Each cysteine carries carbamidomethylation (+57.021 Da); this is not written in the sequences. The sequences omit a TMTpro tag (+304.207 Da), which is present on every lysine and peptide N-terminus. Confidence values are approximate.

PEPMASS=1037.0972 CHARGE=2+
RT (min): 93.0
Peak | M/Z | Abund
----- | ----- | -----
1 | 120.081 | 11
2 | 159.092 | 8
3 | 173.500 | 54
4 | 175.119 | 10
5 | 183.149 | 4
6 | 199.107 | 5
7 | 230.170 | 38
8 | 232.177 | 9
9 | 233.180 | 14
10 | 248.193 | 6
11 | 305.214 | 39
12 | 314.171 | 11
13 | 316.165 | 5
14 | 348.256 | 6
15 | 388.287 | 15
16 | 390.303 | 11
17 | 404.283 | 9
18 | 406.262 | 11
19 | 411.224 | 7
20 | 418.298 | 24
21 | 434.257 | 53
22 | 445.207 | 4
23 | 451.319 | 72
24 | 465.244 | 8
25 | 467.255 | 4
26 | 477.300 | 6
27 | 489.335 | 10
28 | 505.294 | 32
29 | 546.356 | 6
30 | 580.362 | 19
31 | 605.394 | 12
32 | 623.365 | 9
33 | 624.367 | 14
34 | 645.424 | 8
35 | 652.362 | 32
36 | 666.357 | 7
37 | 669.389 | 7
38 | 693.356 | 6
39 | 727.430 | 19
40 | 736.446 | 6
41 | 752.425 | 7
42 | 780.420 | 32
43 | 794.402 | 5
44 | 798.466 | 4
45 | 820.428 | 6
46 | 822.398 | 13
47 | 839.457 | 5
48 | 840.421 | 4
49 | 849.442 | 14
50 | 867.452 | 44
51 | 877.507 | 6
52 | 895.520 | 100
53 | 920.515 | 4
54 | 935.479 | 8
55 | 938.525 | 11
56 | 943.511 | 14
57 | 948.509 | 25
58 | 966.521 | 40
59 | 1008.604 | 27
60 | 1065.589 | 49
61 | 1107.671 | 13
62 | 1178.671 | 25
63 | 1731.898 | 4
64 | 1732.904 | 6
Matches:
#1 EAFQSVVLPAFEK (very high)
Molecular formula: C85[13C]14H155N17[15N]4O26 | Calculated mass: 2072.1803 Da | Intensity explained: 65% | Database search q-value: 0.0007 | Source protein: Enhancer of mRNA-decapping protein 4 (Edc4, Q3ZAV8) | Organism: Rattus norvegicus | Measured neutral mass: 2072.180 Da | Order taken from the database: none
Peak annotations: 120.081: immonium F, 305.214: whole tag, 316.165: internal PAF, 406.262: a1, 434.257: b1, 445.207: internal PAFE, 451.319: y1, 477.300: a2, 505.294: b2, 580.362: y2, 624.367: a3, 652.362: b3, 727.430: y3, 752.425: a4, 780.420: b4, 798.466: y4, 839.457: a5, 849.442: b5-H2O, 867.452: b5, 877.507: y5-H2O, 895.520: y5, 938.525: a6, 948.509: b6-H2O, 966.521: b6, 1008.604: y6, 1065.589: b7, 1107.671: y7, 1178.671: b8

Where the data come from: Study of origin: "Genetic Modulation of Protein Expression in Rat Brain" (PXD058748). The sample was sourced from Rattus norvegicus. Sample conditions: material: whole brain. The peptides come from proteins digested with trypsin. The measurements used Orbitrap Fusion as the mass spectrometer and HCD for fragmentation.